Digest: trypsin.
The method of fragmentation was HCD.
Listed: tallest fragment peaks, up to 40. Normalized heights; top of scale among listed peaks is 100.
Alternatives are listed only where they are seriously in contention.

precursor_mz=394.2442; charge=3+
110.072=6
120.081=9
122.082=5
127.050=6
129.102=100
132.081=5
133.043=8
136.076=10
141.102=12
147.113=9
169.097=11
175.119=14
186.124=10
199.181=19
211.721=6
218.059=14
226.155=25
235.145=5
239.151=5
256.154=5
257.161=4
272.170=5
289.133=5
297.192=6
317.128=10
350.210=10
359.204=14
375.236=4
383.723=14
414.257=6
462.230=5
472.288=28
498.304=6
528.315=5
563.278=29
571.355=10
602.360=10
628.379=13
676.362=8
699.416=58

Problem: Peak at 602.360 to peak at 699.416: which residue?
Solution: Gap: 97.056 | Match: proline (P) | Residue mass: 97.053

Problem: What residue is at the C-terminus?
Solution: It is arginine (R).

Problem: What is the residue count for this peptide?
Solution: Residues: 12.

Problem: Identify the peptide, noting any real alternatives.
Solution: GKAPKPGGLSLR
Confidence: 0.99

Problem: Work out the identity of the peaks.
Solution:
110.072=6 unknown
120.081=9 b3-H2O++
122.082=5 unknown
127.050=6 unknown
129.102=100 unknown
132.081=5 unknown
133.043=8 unknown
136.076=10 unknown
141.102=12 unknown
147.113=9 unknown
169.097=11 b2-NH3+
175.119=14 y1+
186.124=10 b2+
199.181=19 unknown
211.721=6 unknown
218.059=14 unknown
226.155=25 unknown
235.145=5 unknown
239.151=5 b3-H2O+
256.154=5 unknown
257.161=4 b3+
272.170=5 unknown
289.133=5 unknown
297.192=6 int. KAP
317.128=10 unknown
350.210=10 y7++
359.204=14 unknown
375.236=4 y3+
383.723=14 unknown
414.257=6 y8++
462.230=5 unknown
472.288=28 unknown
498.304=6 y10++
528.315=5 y5-NH3+
563.278=29 unknown
571.355=10 unknown
602.360=10 y6+
628.379=13 unknown
676.362=8 unknown
699.416=58 y7+

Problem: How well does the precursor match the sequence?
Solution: The theoretical value, m/z 394.2435, yields a relative error of +1.7 ppm.

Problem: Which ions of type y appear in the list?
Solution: y1, y3, y6, y7, y8 and y10.